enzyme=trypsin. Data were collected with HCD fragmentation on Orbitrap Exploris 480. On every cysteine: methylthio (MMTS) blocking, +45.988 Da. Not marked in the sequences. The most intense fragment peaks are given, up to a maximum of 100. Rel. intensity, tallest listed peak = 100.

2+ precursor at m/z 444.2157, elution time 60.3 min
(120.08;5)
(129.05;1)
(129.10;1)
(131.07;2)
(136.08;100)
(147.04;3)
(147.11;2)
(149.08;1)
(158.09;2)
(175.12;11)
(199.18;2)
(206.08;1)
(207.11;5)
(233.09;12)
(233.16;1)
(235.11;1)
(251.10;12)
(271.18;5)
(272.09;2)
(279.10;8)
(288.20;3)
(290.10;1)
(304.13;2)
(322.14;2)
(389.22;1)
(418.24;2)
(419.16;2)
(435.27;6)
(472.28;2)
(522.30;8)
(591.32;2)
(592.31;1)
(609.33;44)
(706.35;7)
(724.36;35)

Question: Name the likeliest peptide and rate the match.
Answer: YDSSFLR
Chance of being right: 99%

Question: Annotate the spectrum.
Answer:
F immonium	120.08
Y immonium	136.08
y1-NH3	158.09
y1	175.12
int. SF-CO	207.11
int. SF	235.11
a2	251.10
y2-NH3	271.18
int. DSS-H2O	272.09
b2	279.10
y2	288.20
int. DSS	290.10
int. SSF-H2O	304.13
int. SSF	322.14
y3-NH3	418.24
y3	435.27
y4	522.30
y5-H2O	591.32
y5-NH3	592.31
y5	609.33
y6-H2O	706.35
y6	724.36

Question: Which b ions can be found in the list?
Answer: b2.